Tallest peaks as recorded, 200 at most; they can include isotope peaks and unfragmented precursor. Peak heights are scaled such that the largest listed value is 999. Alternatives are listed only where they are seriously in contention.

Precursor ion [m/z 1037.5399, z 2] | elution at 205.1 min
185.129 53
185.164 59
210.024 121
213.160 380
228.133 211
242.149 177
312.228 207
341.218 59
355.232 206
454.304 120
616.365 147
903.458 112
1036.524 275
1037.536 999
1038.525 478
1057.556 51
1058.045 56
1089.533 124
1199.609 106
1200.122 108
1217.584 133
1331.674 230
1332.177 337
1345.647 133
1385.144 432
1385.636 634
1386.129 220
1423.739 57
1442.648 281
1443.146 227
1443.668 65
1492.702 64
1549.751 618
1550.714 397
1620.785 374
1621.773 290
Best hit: IVVAAAGFQEEDLDLQVEK (0.90)
Monoisotopic mass: 2073.0630 Da; Explained intensity: 43%; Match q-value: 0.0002; From protein: Small heat shock protein IbpA (ibpA, Q88LF1); Position in protein: 53-71; Protein's organism: Pseudomonas putida; Measured neutral mass: 2073.065 Da; Stretches of unproven order: I1-V2, E10-D14, L15-K19
Ions assigned: 616.365 = y5+, 1217.584 = y10+, 1345.647 = y11+, 1492.702 = y12+, 1549.751 = y13+, 1620.785 = y14+, 213.160 = b2+, 312.228 = b3+, 454.304 = b5+, 185.164 = a2+, 1037.536 = p++, 228.133 = int. QV, 242.149 = int. LQ, 341.218 = int. LQV

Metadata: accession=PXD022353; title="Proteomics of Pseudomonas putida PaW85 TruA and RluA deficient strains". The sample was prepared from Pseudomonas putida KT2440. Conditions of this sample: strain: PaW85 (KT2440 isogenic); material: whole cells; genotype: wild type; medium: M9 glucose + casamino acids; time: mid-log phase. Protease for the digest: trypsin. The mass spectrometer was LTQ Orbitrap XL.